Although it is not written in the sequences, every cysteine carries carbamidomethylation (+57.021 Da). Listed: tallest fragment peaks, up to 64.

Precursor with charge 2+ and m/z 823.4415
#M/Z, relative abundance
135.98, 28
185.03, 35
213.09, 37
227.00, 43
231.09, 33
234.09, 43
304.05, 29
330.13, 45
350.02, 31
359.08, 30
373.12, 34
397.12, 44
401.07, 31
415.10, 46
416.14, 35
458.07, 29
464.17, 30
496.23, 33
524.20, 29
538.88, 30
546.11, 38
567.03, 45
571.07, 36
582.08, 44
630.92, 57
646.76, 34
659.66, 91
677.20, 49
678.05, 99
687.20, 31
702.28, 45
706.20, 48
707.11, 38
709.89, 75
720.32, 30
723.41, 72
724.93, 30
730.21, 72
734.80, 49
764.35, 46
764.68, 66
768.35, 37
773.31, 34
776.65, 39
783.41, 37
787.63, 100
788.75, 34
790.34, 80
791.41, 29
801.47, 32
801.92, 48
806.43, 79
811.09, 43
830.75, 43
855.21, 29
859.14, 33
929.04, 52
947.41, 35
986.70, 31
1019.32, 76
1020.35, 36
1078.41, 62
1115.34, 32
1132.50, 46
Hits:
1) IATEVITQINNNSTK (highly likely)
Modifications: none | Calculated mass: 1644.8683 Da | Error: +0.1 ppm | Cleavages seen: 6 of 14 | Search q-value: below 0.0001 | Protein: Pentapeptide repeat (Tery_3668, Q10YE4) | Residues: 646-660 | Organism: Trichodesmium erythraeum | Measured neutral mass: 1644.868 Da | Residues whose order the peaks leave open: I1-A2, T3-E4, T7-Q8, N10-K15
Fragment annotation: 185.03 -> b2; 397.12 -> b4-18; 415.10 -> b4; 677.20 -> y6; 790.34 -> y7; 791.41 -> y7 M+1; 1019.32 -> y9; 1020.35 -> y9 M+1; 1132.50 -> y10

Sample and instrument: The analysed material came from Trichodesmium erythraeum IMS101. Sample details: strain: IMS101. Digestion was done with trypsin. Note that the instrument was Orbitrap Fusion. Fragment masses are of low resolution, good to about 0.5 m/z.